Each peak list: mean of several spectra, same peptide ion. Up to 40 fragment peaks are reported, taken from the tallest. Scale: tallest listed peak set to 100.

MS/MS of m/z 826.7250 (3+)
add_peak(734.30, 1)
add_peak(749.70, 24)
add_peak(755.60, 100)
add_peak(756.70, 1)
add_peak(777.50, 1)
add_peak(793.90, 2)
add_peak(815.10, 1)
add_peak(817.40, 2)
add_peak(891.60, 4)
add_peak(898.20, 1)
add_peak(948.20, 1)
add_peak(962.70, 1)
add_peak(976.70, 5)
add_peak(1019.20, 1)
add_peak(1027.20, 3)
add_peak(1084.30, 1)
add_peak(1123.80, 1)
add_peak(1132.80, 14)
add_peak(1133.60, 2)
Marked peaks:
m/z 891.60: y14++
m/z 976.70: y16++
m/z 1027.20: y17++
m/z 1132.80: y19++
m/z 755.60: y19+++
m/z 793.90: y20+++
Top candidate: VDPNTGLIDYDM(ox)LEHDAQLFR
Confidence in the match: strong, 90%
Chemical formula: C108H164N28O37S; Monoisotopic mass: 2477.1533 Da; Intensity explained: 77%; Protein match: Probable serine hydroxymethyltransferase, cytosolic (SPAC24C9.12c, O13972); Position in protein: 160-180; Taxon: Schizosaccharomyces pombe

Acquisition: Sample origin: Schizosaccharomyces pombe. Precursors were fragmented using CID. The fragment scans are low resolution (about ±0.5 m/z).